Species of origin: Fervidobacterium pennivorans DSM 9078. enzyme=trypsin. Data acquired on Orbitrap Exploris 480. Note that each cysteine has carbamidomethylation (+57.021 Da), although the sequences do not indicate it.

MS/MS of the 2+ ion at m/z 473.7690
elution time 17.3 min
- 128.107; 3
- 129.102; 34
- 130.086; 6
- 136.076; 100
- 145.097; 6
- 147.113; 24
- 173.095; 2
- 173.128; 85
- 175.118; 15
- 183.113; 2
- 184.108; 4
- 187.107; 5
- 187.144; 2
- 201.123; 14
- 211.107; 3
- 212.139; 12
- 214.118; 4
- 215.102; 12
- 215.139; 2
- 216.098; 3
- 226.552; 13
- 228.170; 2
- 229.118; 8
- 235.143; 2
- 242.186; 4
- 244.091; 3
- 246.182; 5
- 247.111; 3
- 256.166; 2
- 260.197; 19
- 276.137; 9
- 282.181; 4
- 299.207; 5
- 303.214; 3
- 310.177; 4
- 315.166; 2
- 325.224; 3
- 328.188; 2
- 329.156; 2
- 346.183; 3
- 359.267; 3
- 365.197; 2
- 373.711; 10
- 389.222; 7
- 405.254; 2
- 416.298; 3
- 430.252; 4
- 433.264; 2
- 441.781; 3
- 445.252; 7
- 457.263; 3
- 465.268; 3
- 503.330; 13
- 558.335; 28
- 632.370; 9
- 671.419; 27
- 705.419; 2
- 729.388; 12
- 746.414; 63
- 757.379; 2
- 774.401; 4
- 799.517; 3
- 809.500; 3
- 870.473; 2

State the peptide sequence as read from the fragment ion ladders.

The neutral mass of the precursor (m/z 473.7690, 2+) is 945.523 Da.

y ladder, starting at 19.018 for water plus a proton, read from the C-terminus:
y1 175.118: +156.100 = R
y2 303.214: +128.096 = K
y3 416.298: +113.084 = L/I
y4 503.330: +87.032 = S
y5 632.370: +129.040 = E
y6 746.414: +114.044 = N
From: last y ion; to: whole peptide (MH+); difference: 200.12 = possibly L/I + S, or T + V

b series, read from the N-terminus, beginning at a proton (1.007):
b2 201.123: +200.116 = possibly L/I + S, or T + V
b3 315.166: +114.043 = N

Putting the steps together: <200.116>NESLKR. This is not a full sequence. Mass does not tell L from I, so L stands for either.

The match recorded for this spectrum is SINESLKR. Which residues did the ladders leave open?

Gap 200.116 -> SI (200.116)
The peptide's calculated mass is 945.524 Da.

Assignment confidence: 0.99
Peak assignments:
173.128 a2+
746.414 y6+
175.118 y1+
201.123 b2+
503.330 y4+
729.388 y6-NH3+
373.711 y6++
632.370 y5+
430.252 y7++
303.214 y2+
416.298 y3+
315.166 b3+
365.197 y6-NH3++
183.113 b2-H2O+
Likely interfering peptide: M[Oxidation]KIIVNGR (2+, m/z 473.78): b2+ 276.137, y3+ 346.183, b3+ 389.222, y4+ 445.252, y5+ 558.335, y6+ 671.419, y7+ 799.517